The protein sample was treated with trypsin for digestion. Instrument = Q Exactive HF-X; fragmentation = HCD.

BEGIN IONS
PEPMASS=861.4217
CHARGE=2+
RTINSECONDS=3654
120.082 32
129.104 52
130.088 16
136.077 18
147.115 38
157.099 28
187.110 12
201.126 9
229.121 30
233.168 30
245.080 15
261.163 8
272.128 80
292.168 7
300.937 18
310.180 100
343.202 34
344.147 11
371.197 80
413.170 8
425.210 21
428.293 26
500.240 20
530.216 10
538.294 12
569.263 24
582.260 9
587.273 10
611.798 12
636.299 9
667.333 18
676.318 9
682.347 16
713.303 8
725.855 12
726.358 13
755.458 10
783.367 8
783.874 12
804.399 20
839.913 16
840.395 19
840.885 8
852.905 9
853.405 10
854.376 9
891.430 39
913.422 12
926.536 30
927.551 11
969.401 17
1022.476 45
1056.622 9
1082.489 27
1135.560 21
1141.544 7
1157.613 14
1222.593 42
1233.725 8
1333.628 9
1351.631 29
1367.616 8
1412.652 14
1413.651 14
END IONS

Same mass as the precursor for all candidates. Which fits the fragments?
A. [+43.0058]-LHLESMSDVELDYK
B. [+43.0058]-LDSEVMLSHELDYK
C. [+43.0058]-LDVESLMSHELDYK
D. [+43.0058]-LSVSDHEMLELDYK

The answer is C, [+43.0058]-LDVESLMSHELDYK.

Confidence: 0.90
What each peak is:
310.180  y2
371.197  b3
272.128  b2
129.104  a1
1022.476  y8
1222.593  y10
891.430  y7
147.115  y1
343.202  a3
229.121  int(VE)
1351.631  y11
157.099  b1
569.263  b5-H2O
1135.560  y9
425.210  y3
500.240  b4
804.399  y6
136.077  imm Y
667.333  y5
130.088  y1-NH3
682.347  b6-H2O
1413.651  b12 isotope
1412.652  b12
726.358  y12²⁺ isotope
538.294  y4
725.855  y12²⁺
611.798  y10²⁺
783.874  y13²⁺ isotope
344.147  int(DVE)
587.273  b5
853.405  prec-NH3²⁺ isotope
676.318  y11²⁺
201.126  int(SL)
852.905  prec-NH3²⁺
1333.628  y11-H2O
783.367  y13²⁺
292.168  y2-H2O